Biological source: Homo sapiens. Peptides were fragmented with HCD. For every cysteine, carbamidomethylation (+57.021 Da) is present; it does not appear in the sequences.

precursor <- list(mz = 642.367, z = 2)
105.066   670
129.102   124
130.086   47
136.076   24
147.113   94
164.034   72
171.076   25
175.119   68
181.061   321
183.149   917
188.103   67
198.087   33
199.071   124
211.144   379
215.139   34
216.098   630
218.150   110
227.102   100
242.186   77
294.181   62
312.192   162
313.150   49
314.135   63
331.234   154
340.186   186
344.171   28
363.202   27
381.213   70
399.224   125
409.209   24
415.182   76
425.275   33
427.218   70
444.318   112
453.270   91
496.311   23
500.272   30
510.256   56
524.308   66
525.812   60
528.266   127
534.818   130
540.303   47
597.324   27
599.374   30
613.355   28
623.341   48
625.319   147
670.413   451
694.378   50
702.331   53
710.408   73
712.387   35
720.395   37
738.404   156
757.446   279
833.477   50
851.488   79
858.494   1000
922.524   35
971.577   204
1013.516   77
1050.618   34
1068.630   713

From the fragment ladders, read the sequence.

Converting the precursor at m/z 642.367 (2+) to neutral mass gives 1282.719 Da.

y ladder as read from the C-terminus, with water plus a proton (19.018) as the base:
y1 147.113: +128.095 = K
y2 218.150: +71.037 = A
y3 331.234: +113.084 = L/I
y4 444.318: +113.084 = L/I
y6 670.413: +226.095 = a gap (could be E + P, in either order)
y7 757.446: +87.033 = S
y8 858.494: +101.048 = T
y9 971.577: +113.083 = L/I
y10 1068.630: +97.053 = P
Remainder from the last y ion to MH+: 215.10 = a gap (could be N + T, or Q + S, in either order)

With a proton (1.007) as the starting point, the b ladder from the N-terminus reads:
b2 216.098: +215.091 = a gap (could be N + T, or Q + S, in either order)
b3 313.150: +97.052 = P

Sequence with mass gaps: [215.091]PLTS[226.095]LLAK. L is written for L/I.

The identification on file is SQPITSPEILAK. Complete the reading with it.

Gap 215.091 -> SQ (215.091)
Gap 226.095 -> PE (226.095)
Its calculated mass is 1282.713 Da, and the precursor gives 1282.719.

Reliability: 0.99
Peak annotations: y1-18 = 129.10 | y1-17 = 130.09 | y1 = 147.11 | int PI-28 = 183.15 | a2 = 188.10 | b2-18 = 198.09 | b2-17 = 199.07 | int PI = 211.14 | int IT = 215.14 | b2 = 216.10 | y2 = 218.15 | int PE = 227.10 | int PIT-18 = 294.18 | int PIT = 312.19 | b3 = 313.15 | int SPE = 314.14 | y3 = 331.23 | int PEI = 340.19 | int PITS = 399.22 | b4-17 = 409.21 | int TSPE = 415.18 | int SPEI = 427.22 | y4 = 444.32 | int PEIL = 453.27 | b5-17 = 510.26 | int PEILA = 524.31 | y10-18^2 = 525.81 | y10^2 = 534.82 | int PITSPE = 625.32 | y6 = 670.41 | y7 = 757.45 | y8 = 858.49 | y9 = 971.58 | y10-18 = 1050.62 | y10 = 1068.63